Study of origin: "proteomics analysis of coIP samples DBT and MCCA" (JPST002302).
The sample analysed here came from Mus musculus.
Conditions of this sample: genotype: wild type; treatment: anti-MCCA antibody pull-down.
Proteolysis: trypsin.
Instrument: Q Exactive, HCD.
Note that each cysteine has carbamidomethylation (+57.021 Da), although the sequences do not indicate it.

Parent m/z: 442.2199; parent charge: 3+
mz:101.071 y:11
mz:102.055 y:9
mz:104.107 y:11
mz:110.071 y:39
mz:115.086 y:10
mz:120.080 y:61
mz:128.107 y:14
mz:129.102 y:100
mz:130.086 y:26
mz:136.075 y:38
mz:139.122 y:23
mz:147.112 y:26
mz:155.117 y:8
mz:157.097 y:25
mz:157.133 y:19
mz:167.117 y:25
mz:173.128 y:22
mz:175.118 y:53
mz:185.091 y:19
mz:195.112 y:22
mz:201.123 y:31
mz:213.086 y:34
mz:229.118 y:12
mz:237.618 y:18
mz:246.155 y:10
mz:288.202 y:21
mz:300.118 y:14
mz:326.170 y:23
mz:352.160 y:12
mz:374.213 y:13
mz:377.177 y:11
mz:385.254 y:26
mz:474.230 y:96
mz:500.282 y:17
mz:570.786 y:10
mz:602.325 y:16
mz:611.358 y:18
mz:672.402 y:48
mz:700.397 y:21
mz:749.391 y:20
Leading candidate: SPDLYFKPSDR
P(correct): 99%
Not ruled out: none
Mods: none
Theoretical neutral mass: 1323.6459 Da
Precursor mass error: -6.1 ppm
Share of listed intensity explained: 39%
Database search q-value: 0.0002
Source protein: Isoform 3 of Titin (Ttn, A2ASS6-3)
Protein positions: 4894-4904
Taxon: Mus musculus
Stretches of unproven order: S1-P2, L4-Y5, S9-D10
Peak identities: 120.08 [immonium F], 136.08 [immonium Y], 157.10 [a(2)], 175.12 [y(1)], 185.09 [b(2)], 237.62 [y(4)^2+], 300.12 [b(3)], 326.17 [int PDL], 377.18 [y(3)], 474.23 [y(4)], 570.79 [y(9)^2+], 602.33 [y(5)], 749.39 [y(6)]